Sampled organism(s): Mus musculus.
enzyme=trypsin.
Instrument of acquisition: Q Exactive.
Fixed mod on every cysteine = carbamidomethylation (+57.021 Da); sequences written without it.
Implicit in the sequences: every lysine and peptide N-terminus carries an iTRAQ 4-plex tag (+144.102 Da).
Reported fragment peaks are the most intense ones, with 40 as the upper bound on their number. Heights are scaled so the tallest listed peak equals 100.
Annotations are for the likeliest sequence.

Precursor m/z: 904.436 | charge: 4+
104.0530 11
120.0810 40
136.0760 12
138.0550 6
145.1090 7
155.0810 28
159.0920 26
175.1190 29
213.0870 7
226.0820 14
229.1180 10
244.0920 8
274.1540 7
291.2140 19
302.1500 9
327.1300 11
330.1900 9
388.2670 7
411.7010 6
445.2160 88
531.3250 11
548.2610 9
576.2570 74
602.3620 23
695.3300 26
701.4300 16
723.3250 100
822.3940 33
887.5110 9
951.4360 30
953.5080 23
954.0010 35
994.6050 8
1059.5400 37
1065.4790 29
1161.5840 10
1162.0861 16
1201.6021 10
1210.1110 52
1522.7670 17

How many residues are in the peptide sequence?
Peptide length = 33 residues.

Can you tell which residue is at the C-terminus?
Residue: arginine (R).

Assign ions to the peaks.
imm M	104.0530
imm F	120.0810
imm Y	136.0760
whole tag	145.1090
int(PG)	155.0810
imm W	159.0920
y1	175.1190
int(PD)	213.0870
int(EN-H2O)	226.0820
int(VE)	229.1180
int(EN)	244.0920
int(PGF)	302.1500
int(PDN)	327.1300
b3	330.1900
b4	445.2160
y5	531.3250
a5	548.2610
b5	576.2570
y6	602.3620
a6	695.3300
y7	701.4300
b6	723.3250
b7	822.3940
y8	887.5110
b8	951.4360
y18++	953.5080
y20++	1059.5400
b9	1065.4790
y22++	1161.5840
y22++ 13C	1162.0861
y23-NH3++	1201.6021
y23++	1210.1110
y15	1522.7670

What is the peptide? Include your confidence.
GGADMFVENMPGFPDNIRPSSSGGYWVAAATIR
P(correct): 99%